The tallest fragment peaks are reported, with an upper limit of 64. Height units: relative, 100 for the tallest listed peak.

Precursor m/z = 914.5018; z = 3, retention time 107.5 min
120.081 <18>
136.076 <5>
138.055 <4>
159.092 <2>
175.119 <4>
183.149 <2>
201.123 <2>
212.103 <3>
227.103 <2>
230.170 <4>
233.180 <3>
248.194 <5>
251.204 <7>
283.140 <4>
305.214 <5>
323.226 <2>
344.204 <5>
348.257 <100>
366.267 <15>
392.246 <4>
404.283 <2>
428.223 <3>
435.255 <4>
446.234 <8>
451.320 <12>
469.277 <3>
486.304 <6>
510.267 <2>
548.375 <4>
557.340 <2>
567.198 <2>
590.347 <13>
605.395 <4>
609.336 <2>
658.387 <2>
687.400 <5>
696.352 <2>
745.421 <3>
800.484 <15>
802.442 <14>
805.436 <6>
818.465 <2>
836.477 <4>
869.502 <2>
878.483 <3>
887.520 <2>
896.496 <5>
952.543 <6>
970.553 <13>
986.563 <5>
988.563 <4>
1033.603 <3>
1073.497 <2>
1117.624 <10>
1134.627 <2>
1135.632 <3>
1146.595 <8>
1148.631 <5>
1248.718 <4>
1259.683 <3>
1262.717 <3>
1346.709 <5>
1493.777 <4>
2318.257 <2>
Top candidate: (+304.21)-VADPISTFLFSIC(+57.02)ALGSTAPTLR
Reliability: 0.99
Lower-ranked matches: n/a
Precursor mass error: +1.5 ppm; Explained intensity: 38%; Backbone bonds with an ion: 18 of 22; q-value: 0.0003; Precursor neutral mass: 2740.484 Da
Annotation: F immonium 120.08 | y1 175.12 | whole tag 305.21 | b1 404.28 | y4-17 469.28 | y4 486.30 | y5 557.34 | b3 590.35 | y6 658.39 | b4 687.40 | y7 745.42 | b5 800.48 | y8 802.44 | b6-18 869.50 | b6 887.52 | b7-18 970.55 | y10 986.56 | b7 988.56 | b8-18 1117.62 | b8 1135.63 | y11 1146.60 | b9 1248.72 | y12 1259.68 | y13 1346.71 | y14 1493.78

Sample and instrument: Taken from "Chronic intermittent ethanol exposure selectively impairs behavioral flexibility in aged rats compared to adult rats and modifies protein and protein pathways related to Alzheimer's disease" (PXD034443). The sample is from Rattus norvegicus. Recorded for this sample: material: hippocampus; time: young adult (8 weeks old at start); tmt mix: ethanol gavage and water gavage rats; fraction: 15. Proteins were proteolysed with trypsin. Spectra were acquired on Q Exactive HF.